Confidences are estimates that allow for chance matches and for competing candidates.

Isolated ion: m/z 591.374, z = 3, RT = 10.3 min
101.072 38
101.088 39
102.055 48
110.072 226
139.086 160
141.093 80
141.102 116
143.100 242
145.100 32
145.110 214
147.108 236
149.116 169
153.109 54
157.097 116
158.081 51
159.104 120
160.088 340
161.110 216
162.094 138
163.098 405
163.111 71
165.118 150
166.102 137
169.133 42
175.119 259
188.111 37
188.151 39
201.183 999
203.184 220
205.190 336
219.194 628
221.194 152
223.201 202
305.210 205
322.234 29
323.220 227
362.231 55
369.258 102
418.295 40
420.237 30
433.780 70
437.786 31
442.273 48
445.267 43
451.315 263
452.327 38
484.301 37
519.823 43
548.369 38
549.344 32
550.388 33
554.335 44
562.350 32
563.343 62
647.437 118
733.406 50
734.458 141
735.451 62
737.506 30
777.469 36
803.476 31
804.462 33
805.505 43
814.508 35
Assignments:
- y(1) +K(+304.21), 451.315
- y(2) +V, 550.388
- y(3) +P, 647.437
- y(4) +S, 734.458
- y(5) +A, 805.505
- b(1) +(+304.21)-K(+304.21), 737.506
- b(1) 2+, 369.258
- b(2) 2+ +E, 433.780
- b(3) 2+ +T, 484.301
- b(4) 2+ +A, 519.823
- b(5) 2+ +S, 563.343
- y(6)-NH3 2+, 445.267
- b(5)-H2O 2+, 554.335
- imm. E, 102.055
- intact tag, 305.210
Best hit: (+304.21)-K(+304.21)ETASPVK(+304.21) [0.90]
Elemental formula: C58[13C]21H138N19[15N]3O22
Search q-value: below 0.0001

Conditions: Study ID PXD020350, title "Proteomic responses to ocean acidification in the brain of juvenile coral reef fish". The sample under study is from Acanthochromis polyacanthus. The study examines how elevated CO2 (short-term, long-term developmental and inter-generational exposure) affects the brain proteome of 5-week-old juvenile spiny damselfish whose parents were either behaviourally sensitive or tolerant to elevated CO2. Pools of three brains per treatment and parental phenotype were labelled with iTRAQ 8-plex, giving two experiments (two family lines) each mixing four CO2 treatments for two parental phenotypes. Proteolytic enzyme: trypsin. What were the spectra measured on? Q Exactive HF.